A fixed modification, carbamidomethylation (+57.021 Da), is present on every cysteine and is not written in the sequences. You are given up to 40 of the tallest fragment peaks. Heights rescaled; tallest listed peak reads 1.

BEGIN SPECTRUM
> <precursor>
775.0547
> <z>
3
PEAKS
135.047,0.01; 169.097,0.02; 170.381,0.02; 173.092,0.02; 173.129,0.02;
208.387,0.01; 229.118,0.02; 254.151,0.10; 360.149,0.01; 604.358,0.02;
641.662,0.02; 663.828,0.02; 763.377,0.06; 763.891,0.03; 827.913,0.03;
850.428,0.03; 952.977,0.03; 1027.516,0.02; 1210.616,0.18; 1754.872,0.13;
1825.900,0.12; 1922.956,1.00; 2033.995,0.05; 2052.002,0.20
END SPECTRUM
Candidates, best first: {"ATVEPATQTVDFGRPAVFTCR": "probable, 90%"}
Modified residues: only the fixed ones | Matched intensity: 90% | Bond coverage: 8 of 20 | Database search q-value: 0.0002 | Measured neutral mass: 2322.142 Da | Order taken from the database: A1-T2, T7-Q8, T9-D11, F12-R14, P15-R21
Assignments: y7 at 850.428, y10 at 1210.616, y13^2+ at 763.377, y15 at 1754.872, y16 at 1825.900, y17 at 1922.956, y18 at 2052.002, b2 at 173.092, y17-H2O^2+ at 952.977, y18-H2O at 2033.995, b3-H2O at 254.151, internal PA at 169.097, internal VE at 229.118

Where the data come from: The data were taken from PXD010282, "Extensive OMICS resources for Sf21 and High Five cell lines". Organisms in this study: Spodoptera frugiperda and Trichoplusia ni. Recorded for this sample: strain: High Five; material: cells; extract: tryptic peptides, high pH reversed-phase prefractionated; method: MaxQuant Andromeda peak list, HCD FTMS. The proteins had been digested by trypsin. The peak lists were processed by MaxQuant, which moves fragments of known charge to their 1+ m/z.